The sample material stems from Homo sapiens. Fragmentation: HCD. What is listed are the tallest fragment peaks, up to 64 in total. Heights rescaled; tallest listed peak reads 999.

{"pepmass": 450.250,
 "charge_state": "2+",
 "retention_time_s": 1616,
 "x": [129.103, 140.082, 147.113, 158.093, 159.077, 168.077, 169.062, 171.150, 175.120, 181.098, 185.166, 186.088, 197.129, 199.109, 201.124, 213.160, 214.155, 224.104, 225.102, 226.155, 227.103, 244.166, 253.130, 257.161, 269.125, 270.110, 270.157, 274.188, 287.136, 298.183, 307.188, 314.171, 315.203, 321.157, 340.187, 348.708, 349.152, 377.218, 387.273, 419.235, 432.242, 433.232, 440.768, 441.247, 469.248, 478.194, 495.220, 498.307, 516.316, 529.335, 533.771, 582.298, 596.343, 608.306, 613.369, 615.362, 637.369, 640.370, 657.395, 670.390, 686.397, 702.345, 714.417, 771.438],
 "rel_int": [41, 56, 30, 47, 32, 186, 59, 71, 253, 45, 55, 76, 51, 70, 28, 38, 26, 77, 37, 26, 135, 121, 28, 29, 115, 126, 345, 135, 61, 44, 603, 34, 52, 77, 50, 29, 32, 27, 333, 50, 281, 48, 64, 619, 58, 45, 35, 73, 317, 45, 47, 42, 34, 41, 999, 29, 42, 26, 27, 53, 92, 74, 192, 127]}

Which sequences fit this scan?
QGTPELVR 90%

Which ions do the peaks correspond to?
613.369 -> y5+, 441.247 -> precursor-H2O++, 307.188 -> y5++, 387.273 -> y3+, 516.316 -> y4+, 175.120 -> y1+, 714.417 -> y6+, 168.077 -> b2-H2O+, 227.103 -> int. PE, 274.188 -> y2+, 771.438 -> y7+, 270.110 -> b3-NH3+, 269.125 -> b3-H2O+, 186.088 -> b2+, 498.307 -> y4-H2O+, 199.109 -> int. TP, 287.136 -> b3+, 169.062 -> b2-NH3+, 185.166 -> int. LV-CO, 340.187 -> int. PEL, 158.093 -> a2+, 181.098 -> int. TP-H2O, 298.183 -> y5-H2O++, 608.306 -> b6-H2O+, 213.160 -> int. LV, 495.220 -> b5-H2O+, 596.343 -> y5-NH3+, 159.077 -> int. GT, 348.708 -> y6-H2O++, 257.161 -> y2-NH3+, 377.218 -> y7-H2O++

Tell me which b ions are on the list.
b2 and b3.